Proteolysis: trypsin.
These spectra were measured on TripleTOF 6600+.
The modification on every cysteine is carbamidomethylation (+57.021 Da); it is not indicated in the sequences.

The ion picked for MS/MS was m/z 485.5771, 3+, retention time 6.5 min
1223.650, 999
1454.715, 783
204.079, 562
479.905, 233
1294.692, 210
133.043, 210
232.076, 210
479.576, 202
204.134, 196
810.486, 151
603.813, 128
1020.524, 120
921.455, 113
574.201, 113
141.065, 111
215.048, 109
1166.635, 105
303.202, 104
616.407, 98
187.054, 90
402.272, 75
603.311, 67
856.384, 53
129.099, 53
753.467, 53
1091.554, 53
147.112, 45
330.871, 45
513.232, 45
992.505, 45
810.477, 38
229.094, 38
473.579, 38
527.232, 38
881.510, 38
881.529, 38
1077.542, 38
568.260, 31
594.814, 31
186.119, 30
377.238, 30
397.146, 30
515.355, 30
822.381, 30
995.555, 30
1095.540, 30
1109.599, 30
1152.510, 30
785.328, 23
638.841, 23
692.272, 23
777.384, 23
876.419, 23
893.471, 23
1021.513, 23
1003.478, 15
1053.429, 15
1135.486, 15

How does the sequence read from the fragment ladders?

The precursor is at m/z 485.5771, its charge is 3+, and its neutral mass is 1453.709 Da.

y series, C-terminal residue first, counted from water plus a proton (19.018):
y1 147.112: +128.094 = K
y2 204.134: +57.022 = G
y3 303.202: +99.068 = V
y4 402.272: +99.070 = V
y5 515.355: +113.083 = L/I
y6 616.407: +101.052 = T
y7 753.467: +137.060 = H
y8 810.486: +57.019 = G
y9 881.529: +71.043 = A
y10 995.555: +114.026 = N
y11 1109.599: +114.044 = N
y12 1166.635: +57.036 = G
y13 1223.650: +57.015 = G
y14 1294.692: +71.042 = A
From the final y ion to the full peptide (MH+): 160.02 = C(+57.02)

b series (read from the N-terminus; start 1.007, a proton):
b2 232.076: +231.069 = a gap consistent with A + C(+57.02)
b? 574.201: +342.125 = a stretch that the mass alone does not identify
b? 1152.510: +578.309 = a stretch that the mass alone does not identify
Whole peptide (MH+, less water) minus the last b ion: 284.20 = a gap consistent with K + R

The matched sequence, CAGGNNAGHTIVVGK, has a theoretical mass of 1453.710 Da. Note that the steps do not separate L from I.

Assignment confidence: almost certain, 99%
Fragment assignments: a1 133.04, y1 147.11, a2 204.08, y2 204.13, internal NN 229.09, b2 232.08, y3 303.20, y7^2+ 377.24, y4 402.27, parent-H2O^3+ 479.58, parent-NH3^3+ 479.91, y5 515.36, b11^2+ 527.23, b12-NH3^2+ 568.26, b6 574.20, y13-NH3^2+ 603.81, y6 616.41, y14-H2O^2+ 638.84, y7 753.47, y8 810.49, y9 881.53, y10 995.56, y11 1109.60, b12-NH3 1135.49, b12 1152.51, y12 1166.64, y13 1223.65, y14 1294.69, parent 1454.72